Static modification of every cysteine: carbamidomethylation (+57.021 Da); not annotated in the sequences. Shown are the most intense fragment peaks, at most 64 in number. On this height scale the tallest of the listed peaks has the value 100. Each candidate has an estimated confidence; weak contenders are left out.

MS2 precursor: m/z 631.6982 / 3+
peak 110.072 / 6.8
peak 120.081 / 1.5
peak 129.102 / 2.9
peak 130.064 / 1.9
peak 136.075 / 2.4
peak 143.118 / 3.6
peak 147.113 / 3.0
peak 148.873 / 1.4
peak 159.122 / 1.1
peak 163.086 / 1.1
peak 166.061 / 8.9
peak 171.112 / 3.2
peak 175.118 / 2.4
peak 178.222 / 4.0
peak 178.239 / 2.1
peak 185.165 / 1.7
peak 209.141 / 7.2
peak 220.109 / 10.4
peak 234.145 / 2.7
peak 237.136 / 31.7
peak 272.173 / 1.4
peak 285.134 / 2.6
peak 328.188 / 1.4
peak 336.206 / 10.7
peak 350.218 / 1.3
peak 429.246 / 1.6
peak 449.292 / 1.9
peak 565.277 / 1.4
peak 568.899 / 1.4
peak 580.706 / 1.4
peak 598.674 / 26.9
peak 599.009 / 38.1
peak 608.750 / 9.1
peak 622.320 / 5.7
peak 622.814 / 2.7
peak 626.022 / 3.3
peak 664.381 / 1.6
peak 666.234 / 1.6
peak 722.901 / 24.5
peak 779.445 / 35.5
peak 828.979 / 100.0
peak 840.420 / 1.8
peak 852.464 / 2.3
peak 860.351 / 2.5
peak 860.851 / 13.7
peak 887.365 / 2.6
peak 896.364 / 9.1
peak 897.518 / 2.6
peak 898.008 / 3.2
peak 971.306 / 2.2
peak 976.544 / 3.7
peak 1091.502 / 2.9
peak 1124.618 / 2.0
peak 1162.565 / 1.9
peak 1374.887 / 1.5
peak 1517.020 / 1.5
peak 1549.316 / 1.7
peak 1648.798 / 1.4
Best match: VHVLPRPLESTGAVVYR [90%]
Mods: none
Molecular formula: C86H141N25O23
Error: +5.0 ppm
Explained intensity: 71%
Backbone bonds with an ion: 7 of 16
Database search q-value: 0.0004
Order taken from the database: P5-E9, S10-T11, G12-Y16
Fragment ions: Imm-H = 110.07 | Imm-Y = 136.08 | internal-AV-CO = 143.12 | internal-AV = 171.11 | y1 = 175.12 | a2 = 209.14 | b2 = 237.14 | b3 = 336.21 | internal-HVL = 350.22 | b4 = 449.29 | y16^3 = 598.67 | y16^3 isotope = 599.01 | precursor-NH3^3 = 626.02 | y6 = 664.38 | y13^2 = 722.90 | y14^2 = 779.45 | y15^2 = 828.98 | y8 = 852.46 | y16^2 = 897.52

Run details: Proteolysis: trypsin. Recorded with HCD fragmentation (instrument: Orbitrap Fusion Lumos).